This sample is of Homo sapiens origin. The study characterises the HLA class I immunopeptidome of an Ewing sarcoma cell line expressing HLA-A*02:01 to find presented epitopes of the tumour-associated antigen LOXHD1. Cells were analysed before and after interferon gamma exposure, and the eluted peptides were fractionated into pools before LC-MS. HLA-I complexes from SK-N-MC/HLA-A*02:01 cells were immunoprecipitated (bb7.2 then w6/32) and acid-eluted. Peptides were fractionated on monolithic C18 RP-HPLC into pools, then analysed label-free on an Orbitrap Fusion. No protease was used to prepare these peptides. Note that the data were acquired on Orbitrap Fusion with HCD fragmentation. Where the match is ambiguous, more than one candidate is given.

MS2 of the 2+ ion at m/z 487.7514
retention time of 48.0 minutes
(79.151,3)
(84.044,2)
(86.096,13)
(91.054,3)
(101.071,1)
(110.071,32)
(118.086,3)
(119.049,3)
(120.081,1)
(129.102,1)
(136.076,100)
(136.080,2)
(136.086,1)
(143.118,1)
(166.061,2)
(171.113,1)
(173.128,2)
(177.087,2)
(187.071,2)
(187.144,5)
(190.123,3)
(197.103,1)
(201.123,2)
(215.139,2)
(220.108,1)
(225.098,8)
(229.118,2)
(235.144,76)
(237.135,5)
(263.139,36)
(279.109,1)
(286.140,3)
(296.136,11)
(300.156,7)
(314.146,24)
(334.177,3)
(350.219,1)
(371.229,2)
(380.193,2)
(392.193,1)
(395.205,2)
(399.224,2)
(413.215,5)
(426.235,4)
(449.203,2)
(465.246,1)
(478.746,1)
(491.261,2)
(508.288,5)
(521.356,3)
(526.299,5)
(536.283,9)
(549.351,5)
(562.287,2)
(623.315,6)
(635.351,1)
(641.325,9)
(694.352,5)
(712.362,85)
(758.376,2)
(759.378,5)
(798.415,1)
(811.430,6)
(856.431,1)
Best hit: YVADLVHSA
Chance of being right: 0.99
PTMs: none
Chemical formula: C44H67N11O14
Calculated mass: 973.4869 Da
Precursor error: +1.4 ppm
Cleavages seen: 7 of 8
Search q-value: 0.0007
Taxon: Homo sapiens
Stretches of unproven order: S8-A9
Ion assignments:
(79.151,3) = n/a
(84.044,2) = n/a
(86.096,13) = imm. L/I
(91.054,3) = n/a
(101.071,1) = n/a
(110.071,32) = imm. H
(118.086,3) = n/a
(119.049,3) = n/a
(120.081,1) = n/a
(129.102,1) = n/a
(136.076,100) = imm. Y
(136.080,2) = n/a
(136.086,1) = n/a
(143.118,1) = internal VA-CO
(166.061,2) = n/a
(171.113,1) = internal VA
(173.128,2) = n/a
(177.087,2) = y2
(187.071,2) = internal AD
(187.144,5) = n/a
(190.123,3) = n/a
(197.103,1) = internal HS-CO
(201.123,2) = internal DL-CO
(215.139,2) = n/a
(220.108,1) = n/a
(225.098,8) = internal HS
(229.118,2) = internal DL
(235.144,76) = a2
(237.135,5) = internal VH
(263.139,36) = b2
(279.109,1) = n/a
(286.140,3) = internal VAD
(296.136,11) = y3-H2O
(300.156,7) = internal ADL
(314.146,24) = y3
(334.177,3) = b3
(350.219,1) = internal LVH
(371.229,2) = n/a
(380.193,2) = n/a
(392.193,1) = n/a
(395.205,2) = y4-H2O
(399.224,2) = internal VADL
(413.215,5) = y4
(426.235,4) = n/a
(449.203,2) = b4
(465.246,1) = internal DLVH
(478.746,1) = parent-H2O^2
(491.261,2) = n/a
(508.288,5) = y5-H2O
(521.356,3) = n/a
(526.299,5) = y5
(536.283,9) = n/a
(549.351,5) = n/a
(562.287,2) = b5
(623.315,6) = y6-H2O
(635.351,1) = n/a
(641.325,9) = y6
(694.352,5) = y7-H2O
(712.362,85) = y7
(758.376,2) = n/a
(759.378,5) = n/a
(798.415,1) = b7
(811.430,6) = y8
(856.431,1) = n/a